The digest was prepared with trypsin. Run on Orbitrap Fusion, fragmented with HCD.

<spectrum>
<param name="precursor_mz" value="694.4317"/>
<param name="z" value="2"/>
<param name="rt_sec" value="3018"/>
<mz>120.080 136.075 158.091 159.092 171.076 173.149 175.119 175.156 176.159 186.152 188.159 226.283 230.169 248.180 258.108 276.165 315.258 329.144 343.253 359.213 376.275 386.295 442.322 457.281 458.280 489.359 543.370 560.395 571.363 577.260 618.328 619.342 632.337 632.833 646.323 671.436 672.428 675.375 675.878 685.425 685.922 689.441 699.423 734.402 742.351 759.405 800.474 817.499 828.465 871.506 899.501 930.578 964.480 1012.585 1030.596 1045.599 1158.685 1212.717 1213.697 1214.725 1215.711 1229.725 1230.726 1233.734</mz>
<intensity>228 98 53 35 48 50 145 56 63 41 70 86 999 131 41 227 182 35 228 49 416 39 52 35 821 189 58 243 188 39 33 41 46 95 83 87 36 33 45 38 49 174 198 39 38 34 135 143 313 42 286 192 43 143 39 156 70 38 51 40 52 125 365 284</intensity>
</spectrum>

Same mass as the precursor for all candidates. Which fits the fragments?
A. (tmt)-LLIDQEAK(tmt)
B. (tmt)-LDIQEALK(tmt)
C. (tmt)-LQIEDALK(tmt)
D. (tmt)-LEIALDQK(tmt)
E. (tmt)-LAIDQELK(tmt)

Answer B: (tmt)-LDIQEALK(tmt). Number of matched b and y ions: 4 for A, 14 for B, 8 for C, 4 for D and 6 for E.

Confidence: high
Marked peaks: 376.275 (y1), 489.359 (y2), 560.395 (y3), 689.441 (y4), 817.499 (y5), 930.578 (y6), 1045.599 (y7), 343.253 (b1), 458.280 (b2), 571.363 (b3), 699.423 (b4), 828.465 (b5), 899.501 (b6), 1012.585 (b7), 800.474 (y5-NH3), 457.281 (y6-NH3++), 315.258 (a1), 543.370 (a3), 871.506 (a6), 685.425 (precursor-H2O++), 685.922 (precursor-NH3++), 258.108 (int QE), 329.144 (int QEA), 230.169 (whole tag)